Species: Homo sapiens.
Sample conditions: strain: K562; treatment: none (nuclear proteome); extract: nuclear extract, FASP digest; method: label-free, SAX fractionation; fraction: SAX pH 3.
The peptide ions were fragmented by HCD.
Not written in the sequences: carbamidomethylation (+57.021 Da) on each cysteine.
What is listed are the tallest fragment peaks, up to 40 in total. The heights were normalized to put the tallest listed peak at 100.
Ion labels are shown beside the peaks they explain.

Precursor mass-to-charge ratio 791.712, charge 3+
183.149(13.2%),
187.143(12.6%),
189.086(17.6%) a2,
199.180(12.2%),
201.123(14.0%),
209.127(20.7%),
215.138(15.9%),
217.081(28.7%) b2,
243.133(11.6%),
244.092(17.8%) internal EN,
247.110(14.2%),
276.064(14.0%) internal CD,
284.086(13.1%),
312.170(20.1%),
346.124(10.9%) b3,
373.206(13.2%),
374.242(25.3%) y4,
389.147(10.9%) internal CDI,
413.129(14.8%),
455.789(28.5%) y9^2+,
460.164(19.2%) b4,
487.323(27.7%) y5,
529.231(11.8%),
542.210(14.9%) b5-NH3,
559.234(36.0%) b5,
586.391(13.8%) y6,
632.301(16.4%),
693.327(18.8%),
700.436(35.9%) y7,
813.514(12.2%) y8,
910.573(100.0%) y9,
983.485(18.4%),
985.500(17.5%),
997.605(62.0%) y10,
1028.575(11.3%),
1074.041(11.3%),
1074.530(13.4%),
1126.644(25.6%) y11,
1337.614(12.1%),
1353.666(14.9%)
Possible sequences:
1) SEENVCDIGNEESPLNVLGGLK [99%]
Modified residues: only the fixed ones
Formula: C98H161N27O39S
Theoretical neutral mass: 2372.1166 Da
Share of listed intensity explained: 61%
Cleavages seen: 12 of 21
Taxon: Homo sapiens
Neutral mass: 2372.114 Da